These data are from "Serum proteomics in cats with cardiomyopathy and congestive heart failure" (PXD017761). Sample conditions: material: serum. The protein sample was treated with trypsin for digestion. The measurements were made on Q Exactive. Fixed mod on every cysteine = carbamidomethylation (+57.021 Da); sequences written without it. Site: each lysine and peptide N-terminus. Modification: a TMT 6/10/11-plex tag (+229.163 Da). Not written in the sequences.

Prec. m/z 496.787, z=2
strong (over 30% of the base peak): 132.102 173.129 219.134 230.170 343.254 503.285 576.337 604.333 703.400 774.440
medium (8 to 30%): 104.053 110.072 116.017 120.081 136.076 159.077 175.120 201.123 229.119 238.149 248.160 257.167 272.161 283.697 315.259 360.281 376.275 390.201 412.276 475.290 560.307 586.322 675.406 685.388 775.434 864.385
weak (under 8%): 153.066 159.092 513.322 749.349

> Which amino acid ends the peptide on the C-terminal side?
That is leucine or isoleucine (L/I).

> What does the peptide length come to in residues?
It contains 7 residues.

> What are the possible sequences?
LCTVASL (firm)

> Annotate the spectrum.
132.102 y1, 219.134 y2, 343.254 b1, 503.285 b2, 604.333 b3, 703.400 b4, 774.440 b5, 201.123 y2-H2O, 272.161 y3-H2O, 586.322 b3-H2O, 685.388 b4-H2O, 315.259 a1, 475.290 a2, 576.337 a3, 675.406 a4, 159.077 AS internal, 230.170 cleaved tag